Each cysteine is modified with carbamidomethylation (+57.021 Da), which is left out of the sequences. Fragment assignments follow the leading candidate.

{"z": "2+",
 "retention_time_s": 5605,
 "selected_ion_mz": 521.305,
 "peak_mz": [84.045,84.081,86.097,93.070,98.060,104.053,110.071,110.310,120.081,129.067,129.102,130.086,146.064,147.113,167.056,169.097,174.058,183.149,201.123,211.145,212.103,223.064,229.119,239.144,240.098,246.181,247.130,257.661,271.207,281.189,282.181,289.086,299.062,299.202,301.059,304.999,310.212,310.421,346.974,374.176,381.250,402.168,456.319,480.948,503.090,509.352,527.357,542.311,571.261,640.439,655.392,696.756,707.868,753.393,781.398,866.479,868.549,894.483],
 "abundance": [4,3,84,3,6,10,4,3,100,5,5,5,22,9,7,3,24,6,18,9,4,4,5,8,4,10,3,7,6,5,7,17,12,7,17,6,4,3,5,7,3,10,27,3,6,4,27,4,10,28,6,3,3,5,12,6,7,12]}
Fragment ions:
147.11	y1 +K
246.18	y2 +V
456.32	y4 +PI
527.36	y5 +A
640.44	y6 +I
868.55	y8 +DL
174.06	b1 +[+42.0106]-M
289.09	b2 +D
402.17	b3 +L
129.10	y1-H2O
130.09	y1-NH3
146.06	a1
374.18	a3
169.10	AP internal
183.15	PI-CO internal
201.12	DL-CO internal
211.15	PI internal
229.12	DL internal
282.18	IAP internal
310.21	PIV internal
381.25	APIV internal
84.08	K-NH3 immonium
86.10	L/I immonium
104.05	M immonium
Candidate: [+42.0106]-MDLIAPIVK
How sure: 0.99
PTMs: acetylation on the N-terminus | Elemental formula: C48H84N10O13S | Intensity explained: 54% | Backbone bonds with an ion: 7 of 8 | Observed mass: 1040.595 Da | Order taken from the database: P6-I7

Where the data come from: Cleavage enzyme: trypsin. Run on Q Exactive HF-X, fragmented with HCD.